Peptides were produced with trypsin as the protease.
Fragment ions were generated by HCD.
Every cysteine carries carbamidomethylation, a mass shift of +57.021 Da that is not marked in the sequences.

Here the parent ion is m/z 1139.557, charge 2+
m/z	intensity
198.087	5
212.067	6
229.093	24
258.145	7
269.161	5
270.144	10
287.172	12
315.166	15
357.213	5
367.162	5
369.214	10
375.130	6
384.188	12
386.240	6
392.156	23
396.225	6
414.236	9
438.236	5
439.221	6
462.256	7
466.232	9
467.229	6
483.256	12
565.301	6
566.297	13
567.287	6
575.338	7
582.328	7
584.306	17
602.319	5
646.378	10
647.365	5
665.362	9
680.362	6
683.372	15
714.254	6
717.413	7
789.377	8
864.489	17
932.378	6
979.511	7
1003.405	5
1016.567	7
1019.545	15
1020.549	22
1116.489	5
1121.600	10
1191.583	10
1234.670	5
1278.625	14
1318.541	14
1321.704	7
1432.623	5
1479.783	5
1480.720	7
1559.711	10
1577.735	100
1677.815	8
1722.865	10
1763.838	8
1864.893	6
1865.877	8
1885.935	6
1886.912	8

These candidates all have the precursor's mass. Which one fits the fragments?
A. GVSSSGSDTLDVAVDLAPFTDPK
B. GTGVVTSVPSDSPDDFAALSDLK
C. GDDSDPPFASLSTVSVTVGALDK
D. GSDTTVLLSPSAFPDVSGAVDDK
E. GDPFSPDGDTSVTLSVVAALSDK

B, i.e. GTGVVTSVPSDSPDDFAALSDLK. Matches (b and y ions) = 0 for A, 15 for B, 0 for C, 0 for D and 1 for E.

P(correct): 99%
Assignments: 1577.735 (y15), 864.489 (y8), 584.306 (b7-H2O), 683.372 (b8-H2O), 315.166 (b4), 1278.625 (y12), 287.172 (a4), 646.378 (y6), 1191.583 (y11), 1559.711 (y15-H2O), 414.236 (b5), 1763.838 (y17), 789.377 (y15^2+), 717.413 (y7), 575.338 (y5), 258.145 (internal-TGV), 462.256 (y4), 979.511 (y9), 396.225 (b5-H2O), 386.240 (a5), 1864.893 (y18), 602.319 (b7), 357.213 (y3-H2O), 198.087 (b3-H2O)
Likely co-fragmented peptide: NNYYGGESASLTPLEQLYEK, 2+, precursor 1138.54. Ions: 229.093 (b2), 392.156 (b3), 439.221 (y3), 680.362 (y5), 1019.545 (y8)